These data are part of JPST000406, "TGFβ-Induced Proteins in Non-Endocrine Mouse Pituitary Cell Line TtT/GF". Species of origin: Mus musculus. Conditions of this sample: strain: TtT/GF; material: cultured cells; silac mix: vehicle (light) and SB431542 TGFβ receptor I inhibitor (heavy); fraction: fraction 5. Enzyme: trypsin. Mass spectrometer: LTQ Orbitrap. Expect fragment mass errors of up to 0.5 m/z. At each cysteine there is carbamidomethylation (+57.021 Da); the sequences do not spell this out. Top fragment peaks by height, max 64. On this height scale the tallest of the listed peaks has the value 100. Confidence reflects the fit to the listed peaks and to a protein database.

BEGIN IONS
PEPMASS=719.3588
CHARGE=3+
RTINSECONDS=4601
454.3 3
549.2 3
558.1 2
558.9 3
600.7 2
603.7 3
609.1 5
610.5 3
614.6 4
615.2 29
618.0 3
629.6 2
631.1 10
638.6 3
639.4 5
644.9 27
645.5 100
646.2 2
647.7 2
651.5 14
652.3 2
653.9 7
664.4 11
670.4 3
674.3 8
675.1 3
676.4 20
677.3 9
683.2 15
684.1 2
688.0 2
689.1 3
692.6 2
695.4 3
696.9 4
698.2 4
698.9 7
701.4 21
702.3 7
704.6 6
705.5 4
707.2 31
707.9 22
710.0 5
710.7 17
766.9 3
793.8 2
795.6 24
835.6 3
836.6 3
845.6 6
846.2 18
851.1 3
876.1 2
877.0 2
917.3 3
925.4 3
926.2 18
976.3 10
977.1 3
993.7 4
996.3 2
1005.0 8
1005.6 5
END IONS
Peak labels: 710.7 (y12(2+)), 795.6 (y14(2+) +GI), 846.2 (y15(2+) +T), 926.2 (y16(2+) +C), 651.5 (y17(3+) +T), 1005.0 (y18(2+) +G), 644.9 (y11-H2O(2+)), 701.4 (y12-H2O(2+))
Likeliest peptide: FGTCTGILTSLEEHSEQLK(+6) (confident)
Molecular formula: C86[13C]6H148N24O33S
Monoisotopic mass: 2155.0563 Da
From protein: D-glutamate cyclase, mitochondrial (Dglucy, Q8BH86)
Precursor neutral mass: 2155.055 Da
Order taken from the database: G6-I7, L8-K19